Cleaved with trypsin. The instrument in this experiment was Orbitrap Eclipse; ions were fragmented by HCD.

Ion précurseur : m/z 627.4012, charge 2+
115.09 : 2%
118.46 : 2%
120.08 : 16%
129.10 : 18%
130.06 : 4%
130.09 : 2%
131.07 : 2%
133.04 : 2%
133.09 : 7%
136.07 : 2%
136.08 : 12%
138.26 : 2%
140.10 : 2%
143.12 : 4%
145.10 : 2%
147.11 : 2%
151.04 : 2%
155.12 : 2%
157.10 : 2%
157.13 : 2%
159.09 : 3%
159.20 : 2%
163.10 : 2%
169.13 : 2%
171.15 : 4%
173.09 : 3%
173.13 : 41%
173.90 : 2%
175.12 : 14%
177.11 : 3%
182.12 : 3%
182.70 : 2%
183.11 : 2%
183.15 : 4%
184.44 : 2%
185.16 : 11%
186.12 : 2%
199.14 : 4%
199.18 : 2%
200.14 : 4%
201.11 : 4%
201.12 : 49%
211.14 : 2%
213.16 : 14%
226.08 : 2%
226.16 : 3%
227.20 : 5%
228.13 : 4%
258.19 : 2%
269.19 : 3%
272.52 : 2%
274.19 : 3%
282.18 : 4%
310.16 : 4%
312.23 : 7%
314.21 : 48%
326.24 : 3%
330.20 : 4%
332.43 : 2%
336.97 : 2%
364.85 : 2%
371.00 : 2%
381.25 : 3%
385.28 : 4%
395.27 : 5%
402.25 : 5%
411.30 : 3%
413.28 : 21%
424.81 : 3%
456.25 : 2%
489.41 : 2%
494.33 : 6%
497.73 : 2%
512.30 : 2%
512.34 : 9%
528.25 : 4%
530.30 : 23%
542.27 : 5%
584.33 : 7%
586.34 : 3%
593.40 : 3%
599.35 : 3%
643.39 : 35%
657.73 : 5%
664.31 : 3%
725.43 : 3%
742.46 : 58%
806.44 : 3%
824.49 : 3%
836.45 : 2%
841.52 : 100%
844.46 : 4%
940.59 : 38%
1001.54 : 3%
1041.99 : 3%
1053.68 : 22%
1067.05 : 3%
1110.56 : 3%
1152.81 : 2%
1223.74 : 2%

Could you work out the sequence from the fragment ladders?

Precursor at m/z 627.4012 and 2+, hence neutral mass 1252.788 Da.

The y series is read from the C-terminus and starts from water plus a proton (19.018):
y1 175.12: +156.10 = R
y2 274.19: +99.07 = V
y3 402.25: +128.06 = Q
y4 530.30: +128.05 = Q
y5 643.39: +113.09 = L/I
y6 742.46: +99.07 = V
y7 841.52: +99.06 = V
y8 940.59: +99.07 = V
y9 1053.68: +113.09 = L/I
Subtracting the last y ion from MH+: 200.12 = a gap that may be L/I + S, or T + V (this step gives no order)

b ions, from the N-terminus, starting at a proton (1.007):
b2 201.12: +200.11 = a gap that may be L/I + S, or T + V (this step gives no order)
b3 314.21: +113.09 = L/I
b4 413.28: +99.07 = V
b5 512.34: +99.06 = V

That gives (200.11 Da)LVVVLQQVR; these steps do not settle the rest. I and L are not distinguished.

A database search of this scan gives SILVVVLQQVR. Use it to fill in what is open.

The gap of 200.11 is SI, calculated 200.116.
The whole peptide comes to 1252.787 Da, against 1252.788 measured.

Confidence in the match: almost certain, 99%
Fragment ions:
m/z 171.15: int. VV-CO
m/z 173.13: a2
m/z 175.12: y1
m/z 183.11: b2-H2O
m/z 185.16: int. LV-CO
m/z 199.14: int. VV
m/z 200.14: int. QV-CO
m/z 201.12: b2
m/z 213.16: int. LV
m/z 228.13: int. QV
m/z 274.19: y2
m/z 312.23: int. LVV
m/z 314.21: b3
m/z 326.24: int. ILV
m/z 385.28: a4
m/z 395.27: b4-H2O
m/z 402.25: y3
m/z 411.30: int. LVVV
m/z 413.28: b4
m/z 494.33: b5-H2O
m/z 512.34: b5
m/z 530.30: y4
m/z 593.40: b6-H2O
m/z 643.39: y5
m/z 725.43: y6-NH3
m/z 742.46: y6
m/z 824.49: y7-NH3
m/z 841.52: y7
m/z 940.59: y8
m/z 1053.68: y9